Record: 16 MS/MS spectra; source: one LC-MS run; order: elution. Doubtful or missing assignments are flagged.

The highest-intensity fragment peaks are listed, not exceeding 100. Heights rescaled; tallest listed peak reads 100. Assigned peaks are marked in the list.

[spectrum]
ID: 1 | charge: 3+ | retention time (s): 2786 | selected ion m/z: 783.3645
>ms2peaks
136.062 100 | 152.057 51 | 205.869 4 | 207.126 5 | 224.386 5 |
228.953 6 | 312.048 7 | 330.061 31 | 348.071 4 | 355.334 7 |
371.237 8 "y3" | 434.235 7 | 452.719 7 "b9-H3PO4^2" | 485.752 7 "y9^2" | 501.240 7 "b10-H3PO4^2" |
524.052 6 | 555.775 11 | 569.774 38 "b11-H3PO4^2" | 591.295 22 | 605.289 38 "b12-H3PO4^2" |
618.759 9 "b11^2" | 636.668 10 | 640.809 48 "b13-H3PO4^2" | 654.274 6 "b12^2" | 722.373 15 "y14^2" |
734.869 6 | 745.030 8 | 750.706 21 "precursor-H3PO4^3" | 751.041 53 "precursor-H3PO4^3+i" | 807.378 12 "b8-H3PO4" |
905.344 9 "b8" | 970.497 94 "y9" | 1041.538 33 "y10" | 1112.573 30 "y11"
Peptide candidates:
1. GSES(ph)PRPNPPHAAPTGSQEPVR, leaning
2. GS(ph)ESPRPNPPHAAPTGSQEPVR, doubtful
The doubt is over which residue is modified.

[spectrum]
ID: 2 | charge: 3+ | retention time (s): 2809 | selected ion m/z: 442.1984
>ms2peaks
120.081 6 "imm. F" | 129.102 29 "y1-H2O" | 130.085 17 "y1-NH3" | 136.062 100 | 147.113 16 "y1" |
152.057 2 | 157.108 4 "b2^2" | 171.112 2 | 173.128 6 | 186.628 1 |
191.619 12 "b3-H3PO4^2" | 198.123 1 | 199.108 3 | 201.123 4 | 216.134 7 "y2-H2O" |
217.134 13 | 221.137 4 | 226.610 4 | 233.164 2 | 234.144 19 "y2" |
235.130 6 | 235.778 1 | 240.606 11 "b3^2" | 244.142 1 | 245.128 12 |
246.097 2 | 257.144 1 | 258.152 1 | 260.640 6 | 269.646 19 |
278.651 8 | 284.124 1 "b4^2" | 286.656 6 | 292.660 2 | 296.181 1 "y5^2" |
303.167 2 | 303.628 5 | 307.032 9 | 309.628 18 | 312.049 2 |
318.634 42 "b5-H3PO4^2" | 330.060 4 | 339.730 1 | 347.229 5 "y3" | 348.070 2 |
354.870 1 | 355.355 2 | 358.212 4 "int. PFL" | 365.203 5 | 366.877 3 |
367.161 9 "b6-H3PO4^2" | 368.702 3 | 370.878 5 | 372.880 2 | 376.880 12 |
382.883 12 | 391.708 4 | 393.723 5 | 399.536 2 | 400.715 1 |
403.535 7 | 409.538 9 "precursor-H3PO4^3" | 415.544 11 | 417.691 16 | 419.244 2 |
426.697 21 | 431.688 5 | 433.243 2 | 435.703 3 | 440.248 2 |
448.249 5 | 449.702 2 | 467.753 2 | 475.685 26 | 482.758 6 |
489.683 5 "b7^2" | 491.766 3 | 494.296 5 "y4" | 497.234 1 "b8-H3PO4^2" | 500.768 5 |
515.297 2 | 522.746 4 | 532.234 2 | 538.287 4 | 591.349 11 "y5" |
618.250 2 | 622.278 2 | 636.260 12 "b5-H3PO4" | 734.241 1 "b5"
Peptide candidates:
1. RRS(ph)SS(ph)PFLSK, leaning
2. RRSS(ph)S(ph)PFLSK, doubtful
3. RRS(ph)S(ph)SPFLSK, doubtful
The doubt is over which residue is modified.

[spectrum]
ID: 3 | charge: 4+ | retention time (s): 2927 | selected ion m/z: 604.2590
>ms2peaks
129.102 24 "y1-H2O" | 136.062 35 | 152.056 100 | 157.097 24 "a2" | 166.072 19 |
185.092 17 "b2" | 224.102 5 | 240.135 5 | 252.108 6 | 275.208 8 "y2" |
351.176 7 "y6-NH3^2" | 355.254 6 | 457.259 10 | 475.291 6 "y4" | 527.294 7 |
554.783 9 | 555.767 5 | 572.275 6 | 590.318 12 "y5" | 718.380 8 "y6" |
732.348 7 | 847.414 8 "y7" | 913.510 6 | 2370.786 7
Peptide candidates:
1. SPMSTNSSVHTGS(ph)DVEQDAEKK, doubtful
2. SPMSTNSS(ph)VHTGSDVEQDAEKK, doubtful
3. SPMSTNS(ph)SVHTGSDVEQDAEKK, doubtful
4. SPMS(ph)TNSSVHTGSDVEQDAEKK, doubtful
The doubt is over which residue is modified.

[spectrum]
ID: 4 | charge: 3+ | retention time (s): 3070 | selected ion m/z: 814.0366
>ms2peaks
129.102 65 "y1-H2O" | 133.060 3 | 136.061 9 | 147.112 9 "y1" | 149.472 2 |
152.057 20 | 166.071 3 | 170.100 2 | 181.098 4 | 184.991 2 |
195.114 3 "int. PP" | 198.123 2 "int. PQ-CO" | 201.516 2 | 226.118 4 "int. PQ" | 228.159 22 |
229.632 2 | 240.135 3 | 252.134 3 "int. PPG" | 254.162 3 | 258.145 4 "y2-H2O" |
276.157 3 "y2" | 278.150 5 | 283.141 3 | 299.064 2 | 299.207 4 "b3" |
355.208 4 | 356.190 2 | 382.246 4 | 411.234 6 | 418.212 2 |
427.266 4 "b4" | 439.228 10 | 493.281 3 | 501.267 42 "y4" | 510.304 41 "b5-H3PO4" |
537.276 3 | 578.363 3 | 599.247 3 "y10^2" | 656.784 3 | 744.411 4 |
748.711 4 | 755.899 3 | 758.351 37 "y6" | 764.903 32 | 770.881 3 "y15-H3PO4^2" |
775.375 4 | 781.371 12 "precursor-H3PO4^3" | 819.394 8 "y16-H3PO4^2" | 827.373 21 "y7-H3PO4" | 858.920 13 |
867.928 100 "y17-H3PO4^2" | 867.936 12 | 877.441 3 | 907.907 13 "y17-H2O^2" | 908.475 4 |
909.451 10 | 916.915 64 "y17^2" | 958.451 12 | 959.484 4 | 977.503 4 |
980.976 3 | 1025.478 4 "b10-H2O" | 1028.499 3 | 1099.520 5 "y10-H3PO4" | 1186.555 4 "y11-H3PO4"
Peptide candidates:
1. VKAQT(ph)PPGPSLSGSKS(ph)PC(cam)PQEK, fairly confident
Modifications: phosphorylation on T5, phosphorylation on S16 and carbamidomethylation on C18 | Bonds covered: 8 of 21

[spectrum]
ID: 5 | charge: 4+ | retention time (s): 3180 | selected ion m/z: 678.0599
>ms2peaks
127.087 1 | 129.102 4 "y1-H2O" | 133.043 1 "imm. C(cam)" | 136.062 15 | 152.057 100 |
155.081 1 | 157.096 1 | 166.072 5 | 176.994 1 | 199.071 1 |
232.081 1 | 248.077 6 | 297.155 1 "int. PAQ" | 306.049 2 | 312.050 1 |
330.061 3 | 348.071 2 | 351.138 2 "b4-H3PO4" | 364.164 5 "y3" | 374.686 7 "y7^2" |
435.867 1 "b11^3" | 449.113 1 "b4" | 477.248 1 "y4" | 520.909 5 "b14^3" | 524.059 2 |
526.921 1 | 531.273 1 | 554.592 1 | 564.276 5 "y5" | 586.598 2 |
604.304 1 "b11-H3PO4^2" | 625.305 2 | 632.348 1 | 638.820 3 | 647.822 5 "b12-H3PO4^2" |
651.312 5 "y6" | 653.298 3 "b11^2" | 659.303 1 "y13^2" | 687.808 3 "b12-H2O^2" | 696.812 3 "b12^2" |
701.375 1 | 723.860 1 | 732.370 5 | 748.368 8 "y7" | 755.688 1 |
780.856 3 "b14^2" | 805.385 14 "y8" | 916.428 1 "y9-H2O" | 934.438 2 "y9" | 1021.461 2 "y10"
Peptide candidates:
1. GSHS(ph)PQRPQLHSPAQSEGPSSLC(cam)GK, leaning
2. GS(ph)HSPQRPQLHSPAQSEGPSSLC(cam)GK, doubtful
The doubt is over which residue is modified.

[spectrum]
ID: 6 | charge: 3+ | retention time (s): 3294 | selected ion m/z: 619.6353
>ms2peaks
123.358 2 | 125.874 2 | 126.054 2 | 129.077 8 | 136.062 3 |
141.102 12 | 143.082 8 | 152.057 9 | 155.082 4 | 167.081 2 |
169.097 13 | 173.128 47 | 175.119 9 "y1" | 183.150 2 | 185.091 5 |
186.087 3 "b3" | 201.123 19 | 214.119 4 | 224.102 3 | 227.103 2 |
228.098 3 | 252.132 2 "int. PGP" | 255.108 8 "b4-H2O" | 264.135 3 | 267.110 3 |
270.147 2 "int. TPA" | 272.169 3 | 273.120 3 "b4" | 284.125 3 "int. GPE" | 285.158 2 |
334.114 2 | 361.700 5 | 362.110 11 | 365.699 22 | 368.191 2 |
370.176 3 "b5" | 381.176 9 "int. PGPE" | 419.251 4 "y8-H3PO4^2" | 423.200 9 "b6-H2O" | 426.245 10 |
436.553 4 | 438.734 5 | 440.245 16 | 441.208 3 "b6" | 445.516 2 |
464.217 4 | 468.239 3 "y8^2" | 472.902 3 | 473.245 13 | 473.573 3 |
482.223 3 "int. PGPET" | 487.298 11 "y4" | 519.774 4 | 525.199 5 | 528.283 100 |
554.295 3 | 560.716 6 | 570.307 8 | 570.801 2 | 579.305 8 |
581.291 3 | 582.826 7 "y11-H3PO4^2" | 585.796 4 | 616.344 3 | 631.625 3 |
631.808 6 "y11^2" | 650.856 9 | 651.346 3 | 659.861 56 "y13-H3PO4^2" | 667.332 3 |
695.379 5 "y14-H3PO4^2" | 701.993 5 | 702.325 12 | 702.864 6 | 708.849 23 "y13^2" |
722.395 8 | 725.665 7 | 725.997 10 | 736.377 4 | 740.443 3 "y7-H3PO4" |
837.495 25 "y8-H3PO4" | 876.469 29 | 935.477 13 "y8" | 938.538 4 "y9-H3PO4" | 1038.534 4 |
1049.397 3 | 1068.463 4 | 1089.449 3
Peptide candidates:
1. AGGSPAPGPETPAIS(ph)PSKR, confident
Modifications: phosphorylation on S15 | Bonds covered: 8 of 18

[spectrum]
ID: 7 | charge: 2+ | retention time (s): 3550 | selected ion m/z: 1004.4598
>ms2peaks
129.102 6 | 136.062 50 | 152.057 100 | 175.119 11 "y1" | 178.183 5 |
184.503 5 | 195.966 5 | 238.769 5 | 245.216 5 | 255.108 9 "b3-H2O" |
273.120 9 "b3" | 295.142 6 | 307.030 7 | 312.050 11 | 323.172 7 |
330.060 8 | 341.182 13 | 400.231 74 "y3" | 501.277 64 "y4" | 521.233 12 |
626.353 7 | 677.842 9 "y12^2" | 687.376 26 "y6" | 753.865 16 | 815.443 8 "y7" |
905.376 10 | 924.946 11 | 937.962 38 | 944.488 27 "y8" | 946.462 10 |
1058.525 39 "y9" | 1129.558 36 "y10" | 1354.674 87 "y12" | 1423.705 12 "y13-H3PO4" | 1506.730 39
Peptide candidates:
1. QGSITS(ph)PQANEQSVTPQR, fairly confident
Modifications: phosphorylation on S6 | Bonds covered: 10 of 17

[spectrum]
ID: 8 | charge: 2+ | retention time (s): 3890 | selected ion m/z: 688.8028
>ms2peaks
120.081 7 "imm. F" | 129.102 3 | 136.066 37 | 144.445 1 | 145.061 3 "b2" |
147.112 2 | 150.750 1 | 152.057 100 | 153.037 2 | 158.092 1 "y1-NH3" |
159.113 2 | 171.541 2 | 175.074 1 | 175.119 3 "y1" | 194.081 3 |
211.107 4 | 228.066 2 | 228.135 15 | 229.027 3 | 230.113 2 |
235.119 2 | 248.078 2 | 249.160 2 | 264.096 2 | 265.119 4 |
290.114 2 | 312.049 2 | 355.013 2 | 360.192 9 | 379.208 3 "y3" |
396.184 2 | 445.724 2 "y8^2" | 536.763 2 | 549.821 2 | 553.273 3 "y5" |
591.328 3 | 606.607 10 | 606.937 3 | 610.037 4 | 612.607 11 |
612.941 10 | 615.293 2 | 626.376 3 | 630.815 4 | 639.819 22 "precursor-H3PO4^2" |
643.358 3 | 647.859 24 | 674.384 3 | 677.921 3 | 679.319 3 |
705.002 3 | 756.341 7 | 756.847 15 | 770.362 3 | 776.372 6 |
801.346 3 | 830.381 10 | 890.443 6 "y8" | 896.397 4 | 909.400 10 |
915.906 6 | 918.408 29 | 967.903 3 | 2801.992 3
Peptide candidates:
1. GSY(ph)VSIHSSGFR, tentative
2. GS(ph)YVSIHSSGFR, doubtful
The doubt is over which residue is modified.

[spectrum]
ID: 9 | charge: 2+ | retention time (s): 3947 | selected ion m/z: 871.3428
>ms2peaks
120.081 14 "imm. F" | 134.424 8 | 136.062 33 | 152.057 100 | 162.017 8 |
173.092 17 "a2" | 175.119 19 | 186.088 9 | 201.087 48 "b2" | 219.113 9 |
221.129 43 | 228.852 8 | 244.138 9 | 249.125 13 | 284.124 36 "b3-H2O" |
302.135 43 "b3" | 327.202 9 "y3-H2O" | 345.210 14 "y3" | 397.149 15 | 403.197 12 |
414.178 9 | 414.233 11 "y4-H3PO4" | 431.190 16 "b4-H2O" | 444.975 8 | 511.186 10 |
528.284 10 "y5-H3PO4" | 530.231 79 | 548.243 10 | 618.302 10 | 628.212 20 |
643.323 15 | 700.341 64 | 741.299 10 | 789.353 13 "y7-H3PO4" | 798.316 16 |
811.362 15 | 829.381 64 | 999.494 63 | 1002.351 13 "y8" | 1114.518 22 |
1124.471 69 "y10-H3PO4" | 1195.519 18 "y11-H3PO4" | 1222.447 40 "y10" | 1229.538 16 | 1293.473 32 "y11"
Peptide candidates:
1. AETFAGYDC(cam)TNS(ph)PTK, fairly confident
Modifications: carbamidomethylation on C9 and phosphorylation on S12 | Bonds covered: 6 of 14

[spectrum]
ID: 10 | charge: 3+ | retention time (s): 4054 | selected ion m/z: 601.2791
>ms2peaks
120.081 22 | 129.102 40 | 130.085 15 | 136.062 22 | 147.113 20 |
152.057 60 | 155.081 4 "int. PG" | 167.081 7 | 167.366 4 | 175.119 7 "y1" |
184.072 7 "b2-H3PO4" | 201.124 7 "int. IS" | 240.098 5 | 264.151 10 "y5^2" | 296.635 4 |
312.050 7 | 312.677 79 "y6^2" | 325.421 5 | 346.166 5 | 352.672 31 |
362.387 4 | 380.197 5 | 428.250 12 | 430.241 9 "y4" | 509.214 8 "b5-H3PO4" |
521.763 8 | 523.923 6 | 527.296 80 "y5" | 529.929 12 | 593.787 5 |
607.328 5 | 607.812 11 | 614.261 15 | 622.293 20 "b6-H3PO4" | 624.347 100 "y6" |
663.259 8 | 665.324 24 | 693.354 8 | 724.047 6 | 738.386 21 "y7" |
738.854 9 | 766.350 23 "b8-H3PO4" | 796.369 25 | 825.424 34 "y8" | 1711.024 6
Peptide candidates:
1. NS(ph)PNNISGISNPPGTPR, confident
Modifications: phosphorylation on S2 | Bonds covered: 6 of 16

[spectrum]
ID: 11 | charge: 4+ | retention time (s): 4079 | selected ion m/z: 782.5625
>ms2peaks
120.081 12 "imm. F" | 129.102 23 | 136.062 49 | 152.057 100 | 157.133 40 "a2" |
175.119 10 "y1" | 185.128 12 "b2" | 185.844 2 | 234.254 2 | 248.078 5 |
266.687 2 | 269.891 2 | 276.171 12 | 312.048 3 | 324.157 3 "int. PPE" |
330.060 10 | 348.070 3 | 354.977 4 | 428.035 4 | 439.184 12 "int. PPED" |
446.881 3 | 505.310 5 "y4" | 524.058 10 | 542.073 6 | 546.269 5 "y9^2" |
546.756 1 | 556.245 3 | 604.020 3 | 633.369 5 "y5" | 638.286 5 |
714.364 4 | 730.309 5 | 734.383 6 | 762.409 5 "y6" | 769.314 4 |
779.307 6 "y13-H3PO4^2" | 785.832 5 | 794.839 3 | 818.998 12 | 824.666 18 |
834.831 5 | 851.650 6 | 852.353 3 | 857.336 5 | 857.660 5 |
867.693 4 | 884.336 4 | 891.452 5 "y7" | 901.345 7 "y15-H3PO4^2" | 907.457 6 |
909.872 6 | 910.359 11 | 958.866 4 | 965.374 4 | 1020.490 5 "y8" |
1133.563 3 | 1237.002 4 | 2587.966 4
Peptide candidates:
1. ALFKPPEDSQDDES(ph)DS(ph)DAEEEQTTKR, fairly confident
Modifications: phosphorylation on S14 and phosphorylation on S16 | Bonds covered: 8 of 25

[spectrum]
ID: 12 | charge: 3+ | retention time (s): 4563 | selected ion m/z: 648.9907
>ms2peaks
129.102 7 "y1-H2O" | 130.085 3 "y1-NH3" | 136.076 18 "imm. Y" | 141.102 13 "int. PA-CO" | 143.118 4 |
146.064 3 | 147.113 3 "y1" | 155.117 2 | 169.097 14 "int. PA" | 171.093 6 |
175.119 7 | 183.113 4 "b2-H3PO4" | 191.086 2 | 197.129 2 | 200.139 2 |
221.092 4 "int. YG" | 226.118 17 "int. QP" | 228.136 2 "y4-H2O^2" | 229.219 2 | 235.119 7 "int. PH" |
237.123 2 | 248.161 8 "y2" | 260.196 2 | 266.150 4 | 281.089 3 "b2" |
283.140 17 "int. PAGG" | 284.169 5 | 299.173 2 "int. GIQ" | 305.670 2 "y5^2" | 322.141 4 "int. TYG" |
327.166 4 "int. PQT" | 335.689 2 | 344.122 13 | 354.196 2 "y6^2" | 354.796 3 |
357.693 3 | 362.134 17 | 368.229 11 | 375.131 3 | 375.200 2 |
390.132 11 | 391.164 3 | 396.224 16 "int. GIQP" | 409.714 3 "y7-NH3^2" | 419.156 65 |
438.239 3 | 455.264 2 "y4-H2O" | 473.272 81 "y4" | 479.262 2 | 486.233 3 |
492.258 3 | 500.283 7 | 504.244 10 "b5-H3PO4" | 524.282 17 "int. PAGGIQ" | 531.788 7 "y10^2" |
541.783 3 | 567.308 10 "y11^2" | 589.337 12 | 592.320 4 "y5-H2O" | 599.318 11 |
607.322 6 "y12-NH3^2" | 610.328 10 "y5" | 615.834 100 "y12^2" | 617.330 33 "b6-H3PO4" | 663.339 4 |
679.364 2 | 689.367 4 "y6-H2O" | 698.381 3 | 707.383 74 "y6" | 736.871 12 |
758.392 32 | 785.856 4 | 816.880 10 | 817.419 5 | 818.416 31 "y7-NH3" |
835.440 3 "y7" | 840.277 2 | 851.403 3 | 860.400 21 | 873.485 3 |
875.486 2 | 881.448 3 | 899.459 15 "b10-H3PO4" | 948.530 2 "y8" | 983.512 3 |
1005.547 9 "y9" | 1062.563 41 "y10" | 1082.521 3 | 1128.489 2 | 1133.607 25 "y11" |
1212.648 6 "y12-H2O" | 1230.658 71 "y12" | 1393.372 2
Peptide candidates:
1. IS(ph)TYGLPAGGIQPHPQTK, fairly confident
2. IST(ph)YGLPAGGIQPHPQTK, doubtful
The doubt is over which residue is modified.
Modifications: phosphorylation on S2 | Bonds covered: 12 of 17

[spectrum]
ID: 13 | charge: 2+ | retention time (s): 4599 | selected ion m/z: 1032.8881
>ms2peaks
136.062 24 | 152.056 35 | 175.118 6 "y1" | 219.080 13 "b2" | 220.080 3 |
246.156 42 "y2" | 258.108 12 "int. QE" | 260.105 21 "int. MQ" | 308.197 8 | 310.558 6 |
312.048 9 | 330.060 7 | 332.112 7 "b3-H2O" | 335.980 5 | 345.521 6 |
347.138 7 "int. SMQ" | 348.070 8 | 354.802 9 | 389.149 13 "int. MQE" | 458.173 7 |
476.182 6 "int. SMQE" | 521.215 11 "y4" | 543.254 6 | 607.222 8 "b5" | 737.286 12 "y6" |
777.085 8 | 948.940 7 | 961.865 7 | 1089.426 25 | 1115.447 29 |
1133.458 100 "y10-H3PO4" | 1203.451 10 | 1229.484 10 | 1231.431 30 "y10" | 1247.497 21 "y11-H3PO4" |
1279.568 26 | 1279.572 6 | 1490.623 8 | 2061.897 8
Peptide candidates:
1. MSMQELNPETS(ph)TDC(cam)DAR, leaning
2. MSMQELNPET(ph)STDC(cam)DAR, doubtful
The doubt is over which residue is modified.

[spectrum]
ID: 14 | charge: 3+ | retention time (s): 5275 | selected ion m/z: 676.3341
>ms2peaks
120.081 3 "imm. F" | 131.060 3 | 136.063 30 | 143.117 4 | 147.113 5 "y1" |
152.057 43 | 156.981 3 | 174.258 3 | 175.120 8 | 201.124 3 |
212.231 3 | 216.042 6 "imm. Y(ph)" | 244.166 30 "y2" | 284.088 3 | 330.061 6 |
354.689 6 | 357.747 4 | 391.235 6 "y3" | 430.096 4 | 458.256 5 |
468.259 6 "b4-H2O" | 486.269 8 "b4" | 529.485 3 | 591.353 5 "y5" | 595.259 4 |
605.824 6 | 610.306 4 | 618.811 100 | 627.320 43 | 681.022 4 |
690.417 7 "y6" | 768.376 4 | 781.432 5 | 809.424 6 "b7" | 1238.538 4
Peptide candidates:
1. ERVTPPEGY(ph)EVVTVFPK, fairly confident
Modifications: phosphorylation on Y9 | Bonds covered: 7 of 16

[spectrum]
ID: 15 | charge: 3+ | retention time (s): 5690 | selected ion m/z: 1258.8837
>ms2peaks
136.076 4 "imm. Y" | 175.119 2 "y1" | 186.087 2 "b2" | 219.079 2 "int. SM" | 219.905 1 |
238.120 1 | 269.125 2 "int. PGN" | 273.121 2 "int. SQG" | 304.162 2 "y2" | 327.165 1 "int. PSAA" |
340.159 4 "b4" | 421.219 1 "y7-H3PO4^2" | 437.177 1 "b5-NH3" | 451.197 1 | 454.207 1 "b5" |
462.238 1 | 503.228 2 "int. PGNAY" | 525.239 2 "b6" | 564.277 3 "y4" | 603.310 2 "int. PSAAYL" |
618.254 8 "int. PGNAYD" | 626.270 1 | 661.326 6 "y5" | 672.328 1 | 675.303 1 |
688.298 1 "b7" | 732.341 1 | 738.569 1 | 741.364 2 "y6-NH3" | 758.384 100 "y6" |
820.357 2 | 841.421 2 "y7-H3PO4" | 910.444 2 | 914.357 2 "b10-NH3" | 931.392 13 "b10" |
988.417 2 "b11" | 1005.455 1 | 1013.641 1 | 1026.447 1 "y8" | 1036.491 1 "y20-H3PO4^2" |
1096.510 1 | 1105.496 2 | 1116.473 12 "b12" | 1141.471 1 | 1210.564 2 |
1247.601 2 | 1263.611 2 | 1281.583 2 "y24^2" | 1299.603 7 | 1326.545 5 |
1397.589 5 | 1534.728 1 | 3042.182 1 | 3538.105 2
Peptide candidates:
1. GQPGNAYDGAGQPSAAYLSMSQGAVANANST(ph)PPPYER, leaning
2. GQPGNAYDGAGQPSAAYLSMSQGAVANANS(ph)TPPPYER, doubtful
The doubt is over which residue is modified.

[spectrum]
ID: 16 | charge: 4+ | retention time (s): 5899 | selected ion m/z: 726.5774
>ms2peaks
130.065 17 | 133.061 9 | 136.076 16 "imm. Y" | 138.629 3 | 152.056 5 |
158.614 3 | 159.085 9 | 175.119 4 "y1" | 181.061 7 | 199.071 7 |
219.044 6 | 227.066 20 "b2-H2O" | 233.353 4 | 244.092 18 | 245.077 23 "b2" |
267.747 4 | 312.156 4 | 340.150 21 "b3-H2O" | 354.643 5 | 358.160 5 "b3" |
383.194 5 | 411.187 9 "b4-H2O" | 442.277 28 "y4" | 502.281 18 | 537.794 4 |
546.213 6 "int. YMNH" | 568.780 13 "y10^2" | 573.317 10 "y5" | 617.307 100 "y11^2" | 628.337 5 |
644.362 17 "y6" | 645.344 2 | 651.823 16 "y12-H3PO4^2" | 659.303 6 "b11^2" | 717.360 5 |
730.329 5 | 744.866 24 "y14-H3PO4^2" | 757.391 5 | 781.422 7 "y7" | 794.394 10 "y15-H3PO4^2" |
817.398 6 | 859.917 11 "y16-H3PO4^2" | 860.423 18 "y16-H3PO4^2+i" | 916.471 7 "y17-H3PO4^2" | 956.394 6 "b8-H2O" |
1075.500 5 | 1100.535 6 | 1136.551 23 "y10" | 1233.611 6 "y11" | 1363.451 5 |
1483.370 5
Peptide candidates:
1. EDLAYMNHIMVSVS(ph)PPEEHAMPIGR, fairly confident
2. EDLAYMNHIMVS(ph)VSPPEEHAMPIGR, doubtful
The doubt is over which residue is modified.
Modifications: phosphorylation on S14 | Bonds covered: 10 of 24

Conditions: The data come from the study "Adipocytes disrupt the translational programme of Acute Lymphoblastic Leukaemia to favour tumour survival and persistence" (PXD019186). The biological material was derived from Homo sapiens. Recorded for this sample: strain: Nalm-6; material: leukaemia cells isolated from co-culture; health: acute lymphoblastic leukaemia; medium: RPMI 1640 with 10% FBS; extract: phosphopeptides (TiO2 enrichment). Peptides were generated by digestion with trypsin. Tandem mass spectra were obtained on Q Exactive.